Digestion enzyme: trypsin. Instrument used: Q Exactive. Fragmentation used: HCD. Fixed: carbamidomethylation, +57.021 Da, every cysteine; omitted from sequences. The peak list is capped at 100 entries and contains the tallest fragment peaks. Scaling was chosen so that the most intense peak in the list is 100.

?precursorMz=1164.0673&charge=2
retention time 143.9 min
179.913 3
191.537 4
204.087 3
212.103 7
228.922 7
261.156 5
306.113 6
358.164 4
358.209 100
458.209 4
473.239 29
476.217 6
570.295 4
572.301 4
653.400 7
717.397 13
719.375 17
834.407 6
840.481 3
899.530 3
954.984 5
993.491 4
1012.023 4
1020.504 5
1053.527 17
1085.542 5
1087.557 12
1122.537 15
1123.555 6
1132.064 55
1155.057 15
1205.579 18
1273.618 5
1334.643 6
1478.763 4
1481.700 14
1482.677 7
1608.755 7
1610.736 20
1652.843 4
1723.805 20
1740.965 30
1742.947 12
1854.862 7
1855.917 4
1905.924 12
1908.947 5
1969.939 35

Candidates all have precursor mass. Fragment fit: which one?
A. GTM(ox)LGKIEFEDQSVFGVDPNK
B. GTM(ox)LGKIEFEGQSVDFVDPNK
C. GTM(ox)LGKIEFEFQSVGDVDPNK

GTM(ox)LGKIEFEGQSVDFVDPNK, labeled B.

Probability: 0.99
Peak labels: 358.209 (y3) | 1132.064 (p-CH4SO++) | 1969.939 (b18) | 473.239 (y4) | 1723.805 (y15) | 1610.736 (y14) | 1205.579 (y11) | 719.375 (y6) | 1155.057 (p-H2O++) | 1122.537 (b10) | 1481.700 (y13) | 717.397 (b7) | 1905.924 (b18-CH4SO) | 1854.862 (b17) | 212.103 (int(PN)) | 653.400 (b7-CH4SO) | 1608.755 (b15) | 306.113 (b3) | 834.407 (y7) | 1334.643 (y12) | 476.217 (b5) | 954.984 (y17++) | 1020.504 (y9) | 261.156 (y2) | 1908.947 (y17) | 572.301 (y5) | 993.491 (b9) | 458.209 (b5-H2O)